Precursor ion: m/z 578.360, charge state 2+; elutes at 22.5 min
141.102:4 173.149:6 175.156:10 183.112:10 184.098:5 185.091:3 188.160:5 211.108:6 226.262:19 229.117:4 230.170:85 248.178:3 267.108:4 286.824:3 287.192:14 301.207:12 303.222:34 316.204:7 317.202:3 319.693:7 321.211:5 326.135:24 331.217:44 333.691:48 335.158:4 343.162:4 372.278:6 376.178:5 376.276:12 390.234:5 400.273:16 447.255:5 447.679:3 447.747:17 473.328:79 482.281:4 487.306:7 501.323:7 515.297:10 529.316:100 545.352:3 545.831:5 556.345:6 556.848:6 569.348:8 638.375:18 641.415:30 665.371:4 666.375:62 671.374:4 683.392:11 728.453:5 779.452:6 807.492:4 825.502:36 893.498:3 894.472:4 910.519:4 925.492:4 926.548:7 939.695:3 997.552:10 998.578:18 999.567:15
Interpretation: [TMT6plex]-TPSPAPK[TMT6plex] (confidence 0.90)
Mods: a TMT 6/10/11-plex tag on the N-terminus and a TMT 6/10/11-plex tag on K7
Molecular formula: C47[13C]8H92N10[15N]2O14
Intensity explained: 42%
Bond coverage: 5 of 6
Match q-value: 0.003
Measured neutral mass: 1154.705 Da
Order not fixed by the main ion series: P4-A5
Fragment assignments: 230.170 is whole tag, 473.328 is y2, 331.217 is b1, 825.502 is y6, 303.222 is a1, 641.415 is y4, 400.273 is a2, 376.276 is y1, 683.392 is b5, 515.297 is b3, 569.348 is parent-H2O 2+, 487.306 is a3, 321.211 is y4 2+, 728.453 is y5, 665.371 is b5-H2O, 807.492 is y6-H2O

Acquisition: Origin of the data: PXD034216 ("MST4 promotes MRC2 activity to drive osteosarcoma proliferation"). Sample from Homo sapiens. The digest was prepared with trypsin. Spectra from Orbitrap Fusion, fragmentation method HCD.